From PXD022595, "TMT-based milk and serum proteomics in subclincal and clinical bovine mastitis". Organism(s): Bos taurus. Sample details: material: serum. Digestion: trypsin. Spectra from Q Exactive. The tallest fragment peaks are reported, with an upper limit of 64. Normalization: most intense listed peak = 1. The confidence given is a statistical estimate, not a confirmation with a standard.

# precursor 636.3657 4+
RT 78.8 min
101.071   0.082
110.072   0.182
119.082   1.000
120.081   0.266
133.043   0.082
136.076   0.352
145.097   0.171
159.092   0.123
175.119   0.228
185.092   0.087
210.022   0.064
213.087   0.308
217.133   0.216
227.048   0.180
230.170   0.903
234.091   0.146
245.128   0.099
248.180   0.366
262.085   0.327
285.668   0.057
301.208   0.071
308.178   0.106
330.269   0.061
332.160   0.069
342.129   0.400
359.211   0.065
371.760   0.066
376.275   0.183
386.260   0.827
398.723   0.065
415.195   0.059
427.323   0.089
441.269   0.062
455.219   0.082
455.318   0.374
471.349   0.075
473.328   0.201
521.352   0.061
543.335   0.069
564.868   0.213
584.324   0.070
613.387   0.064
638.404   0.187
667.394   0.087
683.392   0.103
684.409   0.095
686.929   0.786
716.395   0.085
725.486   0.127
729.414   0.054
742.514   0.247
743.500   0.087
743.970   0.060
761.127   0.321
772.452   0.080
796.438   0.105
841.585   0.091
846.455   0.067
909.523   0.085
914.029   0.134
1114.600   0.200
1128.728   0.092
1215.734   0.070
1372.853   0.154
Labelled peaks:
m/z 175.119: y1 +R
m/z 742.514: y4 +PLK(+229.16)
m/z 371.760: y4 2+
m/z 841.585: y5 +V
m/z 521.352: y7 2+ +TV
m/z 1128.728: y8 +S
m/z 564.868: y8 2+
m/z 638.404: y9 2+ +F
m/z 1372.853: y10 +P
m/z 686.929: y10 2+
m/z 914.029: y14 2+
m/z 761.127: y16 3+ +PK(+229.16)
m/z 262.085: b2 +TC(+57.02)
m/z 716.395: b4 +PK(+229.16)
m/z 725.486: y4-NH3
m/z 234.091: a2
m/z 332.160: int. PFS
m/z 342.129: int. PDE
m/z 667.394: int. PK(+229.16)PD
m/z 796.438: int. PK(+229.16)PDE
m/z 909.523: int. PK(+229.16)PDEL
m/z 120.081: imm F
m/z 133.043: imm C(cam)
m/z 230.170: cleaved tag
What it could be:
- TC(+57.02)PK(+229.16)PDELPFSTVVPLK(+229.16)R | 0.99
Calculated mass: 2541.4395 Da
Precursor error: -2.3 ppm
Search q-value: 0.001
Organism: Bos taurus
Precursor neutral mass: 2541.434 Da
Order taken from the database: T1-C2, P3-K4, P5-L8, T12-V13, P15-K17